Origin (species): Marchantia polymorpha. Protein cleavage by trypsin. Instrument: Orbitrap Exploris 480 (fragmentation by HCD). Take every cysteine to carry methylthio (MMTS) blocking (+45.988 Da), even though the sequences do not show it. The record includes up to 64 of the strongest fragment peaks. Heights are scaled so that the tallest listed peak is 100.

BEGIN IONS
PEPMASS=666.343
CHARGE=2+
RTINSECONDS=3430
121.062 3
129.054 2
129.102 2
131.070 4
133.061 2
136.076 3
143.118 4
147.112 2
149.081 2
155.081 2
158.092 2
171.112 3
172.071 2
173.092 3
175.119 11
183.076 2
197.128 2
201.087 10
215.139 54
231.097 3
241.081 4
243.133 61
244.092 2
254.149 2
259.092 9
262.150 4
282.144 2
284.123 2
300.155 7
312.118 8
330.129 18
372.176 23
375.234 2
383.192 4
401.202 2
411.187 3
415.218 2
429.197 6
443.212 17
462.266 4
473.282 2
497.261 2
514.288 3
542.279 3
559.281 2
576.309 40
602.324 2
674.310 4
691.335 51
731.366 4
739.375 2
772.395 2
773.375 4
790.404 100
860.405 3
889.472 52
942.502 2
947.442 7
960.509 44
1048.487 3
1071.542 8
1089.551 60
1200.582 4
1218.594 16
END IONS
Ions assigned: 175.119 -> y1+; 262.150 -> y2+; 375.234 -> y3+; 462.266 -> y4+; 576.309 -> y5+; 691.335 -> y6+; 790.404 -> y7+; 889.472 -> y8+; 960.509 -> y9+; 1089.551 -> y10+; 1218.594 -> y11+; 243.133 -> b2+; 372.176 -> b3+; 443.212 -> b4+; 542.279 -> b5+; 158.092 -> y1-NH3+; 559.281 -> y5-NH3+; 674.310 -> y6-NH3+; 772.395 -> y7-H2O+; 773.375 -> y7-NH3+; 942.502 -> y9-H2O+; 1071.542 -> y10-H2O+; 1200.582 -> y11-H2O+; 215.139 -> a2+; 415.218 -> a4+; 514.288 -> a5+; 143.118 -> internal AV-CO; 171.112 -> internal AV; 173.092 -> internal EA-CO; 183.076 -> internal EA-H2O; 201.087 -> internal EA; 231.097 -> internal EE-CO; 241.081 -> internal EE-H2O; 259.092 -> internal EE; 282.144 -> internal EAV-H2O; 300.155 -> internal EAV; 312.118 -> internal EEA-H2O; 330.129 -> internal EEA; 429.197 -> internal EEAV
Match: IEEAVVDNSLSR
Assignment confidence: 99%
Modified residues: none
Chemical formula: C55H94N16O22
Theoretical neutral mass: 1330.6729 Da
Matched intensity: 91%
Protein match: Uncharacterized protein (AXG93_2381s1380, A0A176VQ56)
Protein positions: 3970-3981
Species: Marchantia polymorpha
Observed mass: 1330.671 Da
Residues whose order the peaks leave open: none